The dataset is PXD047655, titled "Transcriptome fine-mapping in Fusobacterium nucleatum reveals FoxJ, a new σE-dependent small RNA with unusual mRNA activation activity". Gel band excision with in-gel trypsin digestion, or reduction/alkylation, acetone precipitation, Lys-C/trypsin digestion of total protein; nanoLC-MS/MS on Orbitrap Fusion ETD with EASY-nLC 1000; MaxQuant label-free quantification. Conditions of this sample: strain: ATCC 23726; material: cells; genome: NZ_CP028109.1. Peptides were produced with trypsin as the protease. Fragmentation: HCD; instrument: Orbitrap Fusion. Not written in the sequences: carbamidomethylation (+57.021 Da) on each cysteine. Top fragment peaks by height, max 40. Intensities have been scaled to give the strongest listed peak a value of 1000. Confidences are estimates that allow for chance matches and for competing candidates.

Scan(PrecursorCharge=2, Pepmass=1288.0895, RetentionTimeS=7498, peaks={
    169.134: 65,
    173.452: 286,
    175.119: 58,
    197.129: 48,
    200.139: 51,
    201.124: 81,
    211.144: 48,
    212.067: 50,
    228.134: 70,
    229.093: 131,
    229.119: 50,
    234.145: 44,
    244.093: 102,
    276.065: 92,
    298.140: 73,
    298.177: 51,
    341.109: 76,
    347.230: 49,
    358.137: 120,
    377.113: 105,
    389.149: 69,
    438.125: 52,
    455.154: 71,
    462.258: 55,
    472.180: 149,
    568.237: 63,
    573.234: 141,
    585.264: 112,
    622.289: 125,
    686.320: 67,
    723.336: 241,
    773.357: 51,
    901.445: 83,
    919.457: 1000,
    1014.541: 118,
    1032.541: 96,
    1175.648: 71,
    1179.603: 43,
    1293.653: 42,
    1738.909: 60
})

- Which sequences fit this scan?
  * NNENIFEEYENFIPVTCDLSK: confident

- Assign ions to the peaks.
  y8 = 919.457, y6 = 723.336, b4 = 472.180, int(PVTCD) = 573.234, b2 = 229.093, y5 = 622.289, b3 = 358.137, b5 = 585.264, int(TCD) = 377.113, int(NE) = 244.093, y9 = 1032.541, int(CD) = 276.065, y8-18 = 901.445, int(VT) = 201.124, b3-17 = 341.109, b4-17 = 455.154, int(NI) = 228.134, int(CDL) = 389.149, int(PVTCDL) = 686.320, int(PV-28) = 169.134, b5-17 = 568.237, y4 = 462.258, int(PVT) = 298.177, int(NI-28) = 200.139, int(DL) = 229.119, b2-17 = 212.067, y3 = 347.230, int(PV) = 197.129, int(IP) = 211.144, y2 = 234.145, y10 = 1179.603, y11 = 1293.653

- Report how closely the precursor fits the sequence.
  By calculation the m/z is 1288.0865, which means an error of +2.3 ppm.

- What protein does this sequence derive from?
  Oxidoreductase, short chain dehydrogenase/reductase family protein (sdh, D5REE0), residues 38 to 58.

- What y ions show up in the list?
  y2, y3, y4, y5, y6, y8, y9, y10 and y11.